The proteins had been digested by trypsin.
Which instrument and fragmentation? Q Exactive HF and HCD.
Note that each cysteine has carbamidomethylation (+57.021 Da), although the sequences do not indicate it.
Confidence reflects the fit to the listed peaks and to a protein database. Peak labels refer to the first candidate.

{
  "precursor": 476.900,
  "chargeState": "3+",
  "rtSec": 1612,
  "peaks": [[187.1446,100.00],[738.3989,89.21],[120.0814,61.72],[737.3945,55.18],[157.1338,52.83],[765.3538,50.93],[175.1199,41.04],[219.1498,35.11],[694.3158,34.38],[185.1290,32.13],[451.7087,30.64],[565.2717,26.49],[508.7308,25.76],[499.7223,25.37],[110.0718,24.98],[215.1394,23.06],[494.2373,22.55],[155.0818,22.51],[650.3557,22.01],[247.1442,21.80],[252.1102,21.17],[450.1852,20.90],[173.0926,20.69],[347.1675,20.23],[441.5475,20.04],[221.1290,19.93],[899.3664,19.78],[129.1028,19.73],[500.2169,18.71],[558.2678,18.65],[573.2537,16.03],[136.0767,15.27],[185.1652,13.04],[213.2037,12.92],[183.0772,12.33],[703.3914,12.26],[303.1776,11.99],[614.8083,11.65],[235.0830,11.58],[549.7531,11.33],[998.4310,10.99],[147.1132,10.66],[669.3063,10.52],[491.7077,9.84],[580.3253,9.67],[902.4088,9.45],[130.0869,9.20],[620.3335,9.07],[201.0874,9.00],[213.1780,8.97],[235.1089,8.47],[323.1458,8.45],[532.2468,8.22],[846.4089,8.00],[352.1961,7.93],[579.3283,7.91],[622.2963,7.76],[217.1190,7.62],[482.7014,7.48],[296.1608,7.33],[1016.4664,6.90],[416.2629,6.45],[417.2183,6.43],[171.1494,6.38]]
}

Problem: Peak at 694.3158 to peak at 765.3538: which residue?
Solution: The peaks are 71.0380 apart, matching alanine (A) with residue mass 71.0371.

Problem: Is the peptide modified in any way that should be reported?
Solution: No, nothing to report.

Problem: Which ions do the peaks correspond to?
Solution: [(175.1199, "y1 +R"), (347.1675, "y3 +GD"), (494.2373, "y4 +F"), (565.2717, "y5 +A"), (694.3158, "y6 +E"), (765.3538, "y7 +A"), (902.4088, "y8 +H"), (451.7087, "y8²⁺"), (1016.4664, "y9 +N"), (508.7308, "y9²⁺"), (558.2678, "y10²⁺ +V"), (614.8083, "y11²⁺ +L"), (201.0874, "b2 +EA"), (499.7223, "y9-H2O²⁺"), (500.2169, "y9-NH3²⁺"), (549.7531, "y10-NH3²⁺"), (183.0772, "b2-H2O"), (296.1608, "b3-H2O"), (846.4089, "b8-H2O"), (173.0926, "a2"), (323.1458, "internal-NHA"), (110.0718, "immonium H"), (120.0814, "immonium F")]

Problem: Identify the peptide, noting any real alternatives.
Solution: EALVNHAEAFGDR
Confidence: firm, 99%